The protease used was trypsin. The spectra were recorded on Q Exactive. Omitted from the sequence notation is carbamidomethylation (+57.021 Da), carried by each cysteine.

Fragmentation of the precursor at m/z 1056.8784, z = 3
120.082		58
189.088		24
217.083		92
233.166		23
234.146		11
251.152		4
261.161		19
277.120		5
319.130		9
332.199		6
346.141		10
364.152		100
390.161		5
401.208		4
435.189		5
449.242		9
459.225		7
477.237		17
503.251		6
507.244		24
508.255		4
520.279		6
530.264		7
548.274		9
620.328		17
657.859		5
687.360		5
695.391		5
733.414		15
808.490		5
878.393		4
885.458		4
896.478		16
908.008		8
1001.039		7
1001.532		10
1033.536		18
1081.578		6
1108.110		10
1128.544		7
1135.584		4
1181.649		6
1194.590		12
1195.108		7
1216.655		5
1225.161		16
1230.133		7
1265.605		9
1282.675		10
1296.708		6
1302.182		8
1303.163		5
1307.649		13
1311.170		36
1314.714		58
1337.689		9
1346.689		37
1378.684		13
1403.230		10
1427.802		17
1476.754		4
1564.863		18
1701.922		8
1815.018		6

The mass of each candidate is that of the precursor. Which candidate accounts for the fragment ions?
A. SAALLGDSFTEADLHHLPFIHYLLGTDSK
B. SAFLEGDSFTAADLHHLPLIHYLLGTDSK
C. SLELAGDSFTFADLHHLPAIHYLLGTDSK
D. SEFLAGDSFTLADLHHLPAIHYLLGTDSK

Candidate D: SEFLAGDSFTLADLHHLPAIHYLLGTDSK.

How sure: very high, 99%
Interpreted peaks:
120.08: Imm-F
189.09: a2
217.08: b2
233.17: internal FL-CO
234.15: y2
251.15: internal LH
261.16: internal FL
277.12: internal EF
332.20: internal FLA
346.14: b3-H2O
364.15: b3
401.21: internal TLAD
449.24: a4
459.23: b4-H2O
477.24: b4
507.24: y5
520.28: a5
530.26: b5-H2O
548.27: b5
620.33: y6
657.86: y12 2+
695.39: internal PAIHYL
733.41: y7
896.48: y8
908.01: y16 2+
1001.04: y18 2+
1001.53: y18 2+ iso1
1033.54: y9
1108.11: y20 2+
1181.65: y21 2+
1216.66: y22-NH3 2+
1225.16: y22 2+
1282.68: y23 2+
1296.71: y12-H2O
1302.18: y24-H2O 2+
1311.17: y24 2+
1314.71: y12
1337.69: y25-H2O 2+
1346.69: y25 2+
1403.23: y26 2+
1427.80: y13
1476.75: y27 2+
1564.86: y14
1701.92: y15
1815.02: y16